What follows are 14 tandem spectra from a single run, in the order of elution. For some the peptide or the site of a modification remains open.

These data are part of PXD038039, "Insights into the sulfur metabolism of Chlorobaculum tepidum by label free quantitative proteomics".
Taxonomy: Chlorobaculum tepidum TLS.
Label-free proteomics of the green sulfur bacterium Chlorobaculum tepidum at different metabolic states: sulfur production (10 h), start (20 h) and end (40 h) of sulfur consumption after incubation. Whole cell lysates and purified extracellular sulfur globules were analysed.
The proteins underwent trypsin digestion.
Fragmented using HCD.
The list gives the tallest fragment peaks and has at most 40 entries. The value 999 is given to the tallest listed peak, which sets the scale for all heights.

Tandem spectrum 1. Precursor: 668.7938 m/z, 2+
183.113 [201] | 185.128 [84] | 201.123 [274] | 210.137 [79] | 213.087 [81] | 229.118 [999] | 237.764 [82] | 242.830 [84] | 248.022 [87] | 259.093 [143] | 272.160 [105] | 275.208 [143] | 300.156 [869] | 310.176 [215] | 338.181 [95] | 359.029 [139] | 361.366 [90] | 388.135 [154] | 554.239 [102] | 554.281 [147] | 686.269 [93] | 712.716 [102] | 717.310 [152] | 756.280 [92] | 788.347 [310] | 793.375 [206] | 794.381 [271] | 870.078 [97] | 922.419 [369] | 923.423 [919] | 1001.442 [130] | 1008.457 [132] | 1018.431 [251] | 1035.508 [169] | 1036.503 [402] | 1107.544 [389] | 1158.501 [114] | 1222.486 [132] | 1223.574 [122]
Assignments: y2 at 310.176; y4 at 554.239; y5 at 717.310; y6 at 788.347; y8 at 1018.431; y10 at 1222.486
Match: IGM[+15.9949]TEAYDEYK selected as M+1
Est. probability: 90%
Mods: oxidation on M3; Cleavages seen: 6 of 10; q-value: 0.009; Measured neutral mass: 1335.573 Da (M+1 peak)

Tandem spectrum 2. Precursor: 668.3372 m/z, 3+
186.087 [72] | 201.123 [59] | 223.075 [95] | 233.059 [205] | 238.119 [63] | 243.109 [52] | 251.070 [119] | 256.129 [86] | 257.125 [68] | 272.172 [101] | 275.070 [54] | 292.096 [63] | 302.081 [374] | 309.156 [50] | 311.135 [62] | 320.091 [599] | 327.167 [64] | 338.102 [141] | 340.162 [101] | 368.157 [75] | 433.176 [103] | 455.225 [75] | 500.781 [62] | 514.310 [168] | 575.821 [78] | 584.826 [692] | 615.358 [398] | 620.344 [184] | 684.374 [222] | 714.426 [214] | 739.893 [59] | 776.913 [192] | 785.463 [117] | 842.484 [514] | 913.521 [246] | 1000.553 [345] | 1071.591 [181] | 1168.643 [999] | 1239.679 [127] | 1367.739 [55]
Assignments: y2 at 272.172; y5 at 514.310; y6 at 615.358; y7 at 714.426; y8 at 785.463; y9 at 842.484; y10 at 913.521; y11 at 1000.553; y11++ at 500.781; y12 at 1071.591; y13 at 1168.643; y13++ at 584.826; y14 at 1239.679; y14++ at 620.344; y16 at 1367.739; y16++ at 684.374; y18++ at 776.913; b2 at 251.070; b3 at 338.102; y13-H2O++ at 575.821; y17-NH3++ at 739.893; b2-H2O at 233.059; b3-H2O at 320.091; b4-H2O at 433.176; a2 at 223.075; GQ internal at 186.087; SL internal at 201.123; PAS-H2O internal at 238.119; GQG internal at 243.109; PAS internal at 256.129; QGA internal at 257.125; APAS internal at 327.167; PASAGA internal at 455.225
Match: M[+31.9898]SSLGQGAAPASAGAVTGGKPR
Est. probability: 90%
Mods: dioxidation on M1; Cleavages seen: 15 of 21; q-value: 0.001; Measured neutral mass: 2001.990 Da

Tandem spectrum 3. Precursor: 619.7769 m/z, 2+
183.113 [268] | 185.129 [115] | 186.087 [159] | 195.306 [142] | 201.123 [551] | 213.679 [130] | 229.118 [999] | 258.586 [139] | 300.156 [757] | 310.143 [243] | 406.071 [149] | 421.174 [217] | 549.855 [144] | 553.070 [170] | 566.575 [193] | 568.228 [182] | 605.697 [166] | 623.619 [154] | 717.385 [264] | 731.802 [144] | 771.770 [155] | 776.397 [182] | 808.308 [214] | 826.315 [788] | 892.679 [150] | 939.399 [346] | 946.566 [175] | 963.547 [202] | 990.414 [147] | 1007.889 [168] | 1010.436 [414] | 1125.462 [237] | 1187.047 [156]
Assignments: y2 at 310.143; y4 at 568.228; y6 at 826.315; y7 at 939.399; y8 at 1010.436; y9 at 1125.462; b2 at 229.118; b3 at 300.156; y3-H2O at 421.174; y6-H2O at 808.308; a2 at 201.123; AI internal at 185.129
Match: LDAIEEEEM[+31.9898]K
Est. probability: 90%
Mods: dioxidation on M9; Cleavages seen: 6 of 9; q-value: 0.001; Measured neutral mass: 1237.539 Da

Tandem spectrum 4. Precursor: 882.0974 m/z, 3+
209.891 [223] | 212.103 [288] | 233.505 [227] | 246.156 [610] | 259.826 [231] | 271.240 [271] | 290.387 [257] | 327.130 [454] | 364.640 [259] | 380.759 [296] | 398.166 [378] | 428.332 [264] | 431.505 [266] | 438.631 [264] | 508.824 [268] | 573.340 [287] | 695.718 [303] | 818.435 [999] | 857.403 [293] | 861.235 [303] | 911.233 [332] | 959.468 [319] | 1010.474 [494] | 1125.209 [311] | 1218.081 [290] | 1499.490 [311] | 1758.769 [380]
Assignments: y2 at 246.156; y19++ at 1010.474; b8 at 818.435; PND internal at 327.130; PNDA internal at 398.166
Match: LPNDALPPNPPEQAAPSSDNRTDAR selected as M+1
Est. probability: 60%
Measured neutral mass: 2643.270 Da (M+1 peak)

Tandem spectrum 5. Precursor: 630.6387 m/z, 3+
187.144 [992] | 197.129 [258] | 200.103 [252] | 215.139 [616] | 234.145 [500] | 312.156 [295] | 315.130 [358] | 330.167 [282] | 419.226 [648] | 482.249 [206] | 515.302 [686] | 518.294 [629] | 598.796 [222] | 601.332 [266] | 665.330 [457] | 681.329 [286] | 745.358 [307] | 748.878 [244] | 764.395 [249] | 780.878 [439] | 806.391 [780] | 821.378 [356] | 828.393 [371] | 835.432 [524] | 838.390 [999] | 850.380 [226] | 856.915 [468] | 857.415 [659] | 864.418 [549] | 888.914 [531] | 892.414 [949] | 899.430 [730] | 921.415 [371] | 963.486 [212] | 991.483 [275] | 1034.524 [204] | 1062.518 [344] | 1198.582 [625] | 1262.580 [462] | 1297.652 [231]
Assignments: nothing assigned
Match: not identified
Measured neutral mass: 1888.894 Da

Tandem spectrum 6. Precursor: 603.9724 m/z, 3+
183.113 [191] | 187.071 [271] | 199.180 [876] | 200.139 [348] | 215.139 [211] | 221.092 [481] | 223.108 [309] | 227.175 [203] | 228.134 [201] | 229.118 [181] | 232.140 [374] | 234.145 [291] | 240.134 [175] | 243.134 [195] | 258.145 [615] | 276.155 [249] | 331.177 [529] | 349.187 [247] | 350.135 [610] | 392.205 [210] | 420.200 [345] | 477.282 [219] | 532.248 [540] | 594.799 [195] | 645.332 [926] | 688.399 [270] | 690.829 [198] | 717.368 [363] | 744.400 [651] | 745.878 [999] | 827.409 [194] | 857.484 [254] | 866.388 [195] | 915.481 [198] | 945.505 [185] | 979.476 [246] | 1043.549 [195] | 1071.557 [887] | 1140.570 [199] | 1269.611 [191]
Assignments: y2 at 349.187; y3 at 477.282; y9 at 1140.570; y10 at 1269.611; b2 at 227.175; y2-H2O at 331.177; y11-NH3++ at 690.829; a2 at 199.180
Match: LLDAQENSGYLEKW[+15.9949]K
Est. probability: 40%
Measured neutral mass: 1808.895 Da

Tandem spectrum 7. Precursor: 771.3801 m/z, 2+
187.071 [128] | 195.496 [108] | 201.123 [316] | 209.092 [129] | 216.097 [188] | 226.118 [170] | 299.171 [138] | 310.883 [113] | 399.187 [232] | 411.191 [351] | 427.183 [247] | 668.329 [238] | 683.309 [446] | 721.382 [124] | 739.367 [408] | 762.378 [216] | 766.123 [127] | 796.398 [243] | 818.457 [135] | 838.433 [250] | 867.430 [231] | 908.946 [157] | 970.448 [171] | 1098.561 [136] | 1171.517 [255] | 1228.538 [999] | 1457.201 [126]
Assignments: y3 at 411.191; y6 at 668.329; y7 at 739.367; y8 at 838.433; y10 at 1098.561; b2 at 216.097; b4-NH3 at 427.183; precursor-H2O++ at 762.378
Match: QSDLM[+15.9949]IVAGTVTM[+31.9898]K
Est. probability: 40%
Measured neutral mass: 1540.746 Da

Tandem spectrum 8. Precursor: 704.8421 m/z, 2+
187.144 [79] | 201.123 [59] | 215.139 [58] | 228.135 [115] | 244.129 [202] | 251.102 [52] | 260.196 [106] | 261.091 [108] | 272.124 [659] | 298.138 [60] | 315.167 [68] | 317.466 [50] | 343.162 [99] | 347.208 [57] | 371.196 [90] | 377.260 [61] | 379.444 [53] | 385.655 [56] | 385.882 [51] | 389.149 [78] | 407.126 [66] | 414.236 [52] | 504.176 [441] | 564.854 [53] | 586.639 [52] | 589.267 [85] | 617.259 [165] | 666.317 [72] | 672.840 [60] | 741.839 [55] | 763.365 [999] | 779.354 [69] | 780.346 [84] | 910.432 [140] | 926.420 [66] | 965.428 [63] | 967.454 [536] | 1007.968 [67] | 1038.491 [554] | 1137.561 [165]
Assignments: y2 at 260.196; y5 at 666.317; y6 at 763.365; y7 at 910.432; y8 at 967.454; y9 at 1038.491; y10 at 1137.561; b3 at 272.124; b4 at 371.196; a3 at 244.129; VAG internal at 228.135; PM[+31.9898] internal at 261.091; PM[+31.9898]Q internal at 389.149; PM[+31.9898]QD internal at 504.176; PM[+31.9898]QDI internal at 617.259
Match: DGVVAGFPM[+31.9898]QDIK
Est. probability: 85%
Mods: dioxidation on M9; Cleavages seen: 7 of 12; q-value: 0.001; Measured neutral mass: 1407.670 Da

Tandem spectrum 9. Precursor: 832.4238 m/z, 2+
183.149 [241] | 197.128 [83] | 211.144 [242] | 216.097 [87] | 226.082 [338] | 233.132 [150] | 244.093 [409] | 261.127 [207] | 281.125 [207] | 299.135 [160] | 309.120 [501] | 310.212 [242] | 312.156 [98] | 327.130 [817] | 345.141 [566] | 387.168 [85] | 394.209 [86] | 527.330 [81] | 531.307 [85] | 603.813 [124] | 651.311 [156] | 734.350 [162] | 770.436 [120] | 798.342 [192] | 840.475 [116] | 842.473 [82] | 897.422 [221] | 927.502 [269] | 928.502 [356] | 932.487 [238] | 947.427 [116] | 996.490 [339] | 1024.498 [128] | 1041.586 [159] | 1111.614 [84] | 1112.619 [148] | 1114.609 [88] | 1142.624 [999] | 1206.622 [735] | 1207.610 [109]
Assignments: y5 at 651.311; y6 at 798.342; y7 at 897.422; y8 at 996.490; y10 at 1206.622; y10++ at 603.813; b2 at 244.093; b3 at 345.141; y6-CH4SO at 734.350; y8-CH4SO at 932.487; y10-CH4SO at 1142.624; b2-H2O at 226.082; b3-H2O at 327.130; a2 at 216.097; LP-CO internal at 183.149; LP internal at 211.144; PIV internal at 310.212
Match: ENTLPIVVM[+15.9949]NM[+31.9898]NIK
Est. probability: 85%
Mods: oxidation on M9 and dioxidation on M11; Cleavages seen: 7 of 13; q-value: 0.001; Measured neutral mass: 1662.833 Da

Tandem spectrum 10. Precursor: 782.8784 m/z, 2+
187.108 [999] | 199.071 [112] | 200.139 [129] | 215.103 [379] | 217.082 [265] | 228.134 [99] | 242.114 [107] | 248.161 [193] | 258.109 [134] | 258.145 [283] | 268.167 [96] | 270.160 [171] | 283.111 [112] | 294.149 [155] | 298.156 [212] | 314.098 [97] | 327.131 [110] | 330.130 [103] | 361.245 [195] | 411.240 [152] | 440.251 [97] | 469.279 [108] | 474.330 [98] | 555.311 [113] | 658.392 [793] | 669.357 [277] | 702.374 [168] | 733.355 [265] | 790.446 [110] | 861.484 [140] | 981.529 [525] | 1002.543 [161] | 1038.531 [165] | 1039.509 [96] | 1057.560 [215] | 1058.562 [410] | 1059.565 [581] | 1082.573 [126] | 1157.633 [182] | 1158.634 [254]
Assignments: y2 at 248.161; y3 at 361.245; y4 at 474.330; y6 at 790.446; y7 at 861.484; b2 at 215.103; b3 at 330.130; y5-H2O at 658.392; a2 at 187.108
Match: DVDTDSAANW[+15.9949]LLTK
Est. probability: 75%
Measured neutral mass: 1563.742 Da

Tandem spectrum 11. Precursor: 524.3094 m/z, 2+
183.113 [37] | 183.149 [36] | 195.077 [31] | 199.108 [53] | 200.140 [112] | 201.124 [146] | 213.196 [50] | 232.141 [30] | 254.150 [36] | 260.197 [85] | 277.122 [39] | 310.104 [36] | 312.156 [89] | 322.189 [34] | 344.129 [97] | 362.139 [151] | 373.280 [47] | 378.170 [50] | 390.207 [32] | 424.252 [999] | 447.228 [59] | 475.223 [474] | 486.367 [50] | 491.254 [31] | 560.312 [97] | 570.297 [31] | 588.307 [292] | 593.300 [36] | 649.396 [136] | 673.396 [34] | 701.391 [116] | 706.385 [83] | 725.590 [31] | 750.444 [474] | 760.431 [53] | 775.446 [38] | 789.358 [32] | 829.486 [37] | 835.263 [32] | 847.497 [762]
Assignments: y2 at 260.197; y3 at 373.280; y4 at 486.367; y5 at 649.396; y6 at 750.444; y7 at 847.497; y7++ at 424.252; b2 at 201.124; y7-H2O at 829.486; b2-H2O at 183.113; PT internal at 199.108; M[+31.9898]L internal at 277.122; PTM[+31.9898]-H2O internal at 344.129; PTM[+31.9898] internal at 362.139; TM[+31.9898]L internal at 378.170; M[+31.9898]LI internal at 390.207; IPTM[+31.9898] internal at 475.223; TM[+31.9898]LI internal at 491.254; PTM[+31.9898]LI internal at 588.307; PTM[+31.9898]LII internal at 701.391
Match: SIPTM[+31.9898]LIIK
Est. probability: 90%
Mods: dioxidation on M5; Cleavages seen: 6 of 8; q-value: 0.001; Measured neutral mass: 1046.604 Da

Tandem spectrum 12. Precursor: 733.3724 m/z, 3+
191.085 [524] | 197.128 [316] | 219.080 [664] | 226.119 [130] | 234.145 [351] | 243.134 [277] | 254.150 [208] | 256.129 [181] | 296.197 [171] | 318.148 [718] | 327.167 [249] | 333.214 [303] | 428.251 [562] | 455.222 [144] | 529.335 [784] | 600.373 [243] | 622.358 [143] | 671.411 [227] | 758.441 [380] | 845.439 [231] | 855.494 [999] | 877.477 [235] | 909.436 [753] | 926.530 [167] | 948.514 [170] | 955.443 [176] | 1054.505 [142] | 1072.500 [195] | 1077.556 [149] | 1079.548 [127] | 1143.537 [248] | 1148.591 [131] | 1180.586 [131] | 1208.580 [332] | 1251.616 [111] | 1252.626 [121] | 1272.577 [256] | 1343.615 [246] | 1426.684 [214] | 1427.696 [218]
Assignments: y2 at 234.145; y3 at 333.214; y5 at 529.335; y6 at 600.373; y7 at 671.411; y8 at 758.441; y9 at 855.494; y9++ at 428.251; y10 at 926.530; y14 at 1426.684; b2 at 219.080; b3 at 318.148; b8 at 909.436; b9 at 1072.500; b10 at 1143.537; b11 at 1272.577; b12 at 1343.615; b3-CH4SO at 254.150; b8-CH4SO at 845.439; b11-CH4SO at 1208.580; a2 at 191.085; PV internal at 197.128; IE internal at 243.134; APS internal at 256.129; PVV internal at 296.197; APSA internal at 327.167; y14 isotope at 1427.696
Match: M[+15.9949]AVIELVDYAEAPSAAPVVSK plus a sodium ion in place of a proton (+21.982 Da), site not determined
Est. probability: 90%
Measured neutral mass: 2197.095 Da

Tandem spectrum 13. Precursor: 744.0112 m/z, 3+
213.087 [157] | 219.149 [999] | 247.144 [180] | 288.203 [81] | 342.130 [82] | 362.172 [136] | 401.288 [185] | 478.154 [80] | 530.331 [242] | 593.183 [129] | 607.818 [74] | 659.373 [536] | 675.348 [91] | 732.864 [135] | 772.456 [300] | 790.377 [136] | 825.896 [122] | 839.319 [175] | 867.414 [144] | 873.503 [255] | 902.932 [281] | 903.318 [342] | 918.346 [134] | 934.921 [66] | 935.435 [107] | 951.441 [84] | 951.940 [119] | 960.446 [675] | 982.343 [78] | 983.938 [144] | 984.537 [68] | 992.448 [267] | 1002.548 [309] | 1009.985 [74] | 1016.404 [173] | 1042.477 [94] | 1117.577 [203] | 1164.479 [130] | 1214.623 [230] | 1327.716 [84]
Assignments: y2 at 288.203; y3 at 401.288; y4 at 530.331; y5 at 659.373; y6 at 772.456; y7 at 873.503; y8 at 1002.548; y9 at 1117.577; y10 at 1214.623; y10++ at 607.818; y11 at 1327.716; y12++ at 732.864; y13++ at 790.377; y14++ at 825.896; y17++ at 992.448; b2 at 247.144; b3 at 362.172; b8 at 903.318; b9 at 1016.404; y8-H2O at 984.537; y17-CH4SO++ at 960.446; y17-NH3++ at 983.938; b8-CH4SO at 839.319; b11-CH4SO at 1164.479; a2 at 219.149; PD internal at 213.087; PDE internal at 342.130
Match: FVDAM[+15.9949]ADDLPDETIEEIIR with a sodium ion in place of a proton (+21.982 Da); the site is not settled
Est. probability: 90%
Measured neutral mass: 2229.012 Da

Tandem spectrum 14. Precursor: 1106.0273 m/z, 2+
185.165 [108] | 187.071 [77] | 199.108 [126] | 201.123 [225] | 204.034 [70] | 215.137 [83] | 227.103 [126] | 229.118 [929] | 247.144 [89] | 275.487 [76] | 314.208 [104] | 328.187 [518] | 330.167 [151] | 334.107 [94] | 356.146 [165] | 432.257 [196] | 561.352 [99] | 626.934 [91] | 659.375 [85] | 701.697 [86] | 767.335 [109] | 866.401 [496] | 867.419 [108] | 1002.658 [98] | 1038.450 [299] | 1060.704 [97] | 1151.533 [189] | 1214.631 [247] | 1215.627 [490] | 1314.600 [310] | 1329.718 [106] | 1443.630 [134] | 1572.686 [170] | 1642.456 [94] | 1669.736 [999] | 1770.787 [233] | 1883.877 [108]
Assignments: y4 at 432.257; y7 at 767.335; y8 at 866.401; y10 at 1038.450; y11 at 1151.533; y12 at 1314.600; y13 at 1443.630; y14 at 1572.686; y15 at 1669.736; y16 at 1770.787; y17 at 1883.877; b2 at 229.118; b3 at 328.187; a2 at 201.123; TP internal at 199.108; IT internal at 215.137; PE internal at 227.103; VIT internal at 314.208; PEE internal at 356.146
Match: VEVITPEEYLGDVM[+31.9898]GDLSGR
Est. probability: 85%
Mods: dioxidation on M14; Cleavages seen: 12 of 19; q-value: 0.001; Measured neutral mass: 2210.040 Da